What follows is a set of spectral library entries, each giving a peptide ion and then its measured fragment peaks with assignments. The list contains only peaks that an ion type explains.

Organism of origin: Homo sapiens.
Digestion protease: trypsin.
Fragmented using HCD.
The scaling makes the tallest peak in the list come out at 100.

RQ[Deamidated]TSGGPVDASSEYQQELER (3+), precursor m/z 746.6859
101.072 → 18.12 imm Q
102.056 → 26.68 imm E
136.077 → 83.02 imm Y
158.093 → 14.80 y1-NH3+
159.078 → 21.03 AS internal
175.120 → 71.16 y1+
187.072 → 13.56 DA internal
199.072 → 19.70 SE-H2O internal
215.140 → 21.06 EL-CO internal
217.084 → 22.52 SE internal
243.135 → 15.31 EL internal
269.126 → 24.68 b2-NH3+
292.130 → 14.51 YQ internal
304.163 → 38.08 y2+
312.157 → 27.62 PVD internal
343.169 → 55.01 b7++
392.703 → 52.13 b8++
417.249 → 29.91 y3+
450.218 → 36.10 b9++
485.736 → 29.48 b10++
546.292 → 38.49 y4+
571.251 → 29.94 b6-NH3+
588.277 → 63.15 b6+
674.351 → 76.17 y5+
767.372 → 20.52 b8-NH3+
784.400 → 20.16 b8+
785.386 → 24.51 y6-NH3+
802.411 → 71.45 y6+
882.396 → 13.52 b9-NH3+
899.431 → 25.12 b9+
965.475 → 100.00 y7+
1094.515 → 49.45 y8+
1181.552 → 66.49 y9+
1268.581 → 43.01 y10+
1454.643 → 21.73 y12+
Probability correct: 99%

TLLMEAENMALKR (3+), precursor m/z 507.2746
175.120 → 33.25 y1+
187.146 → 100.00 a2+
215.140 → 36.40 b2+
303.217 → 6.95 y2+
416.301 → 4.50 y3+
466.760 → 17.40 y8++
487.338 → 14.16 y4+
522.269 → 14.58 y9-H2O++
531.278 → 22.41 y9++
596.800 → 34.59 y10++
618.377 → 8.17 y5+
653.343 → 36.57 y11++
732.423 → 23.63 y6+
861.460 → 14.33 y7+
932.504 → 29.54 y8+
1061.553 → 30.52 y9+
Probability correct: 99%